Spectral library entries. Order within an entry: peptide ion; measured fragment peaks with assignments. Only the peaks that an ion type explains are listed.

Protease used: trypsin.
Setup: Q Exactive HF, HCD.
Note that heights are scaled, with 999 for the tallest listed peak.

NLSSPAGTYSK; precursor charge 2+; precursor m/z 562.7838
129.103 (366) [y1-H2O],
136.076 (130) [imm(Y)],
147.113 (44) [y1],
173.128 (34) [internal LS-CO],
183.113 (140) [internal LS-H2O],
200.139 (999) [a2],
201.123 (41) [internal LS],
211.107 (50) [b2-NH3],
228.134 (466) [b2],
297.155 (44) [b3-H2O],
315.166 (43) [b3],
397.208 (37) [y3],
555.271 (40) [y5],
705.361 (40) [y7-H2O],
723.368 (423) [y7],
897.432 (679) [y9]
Confidence: 99%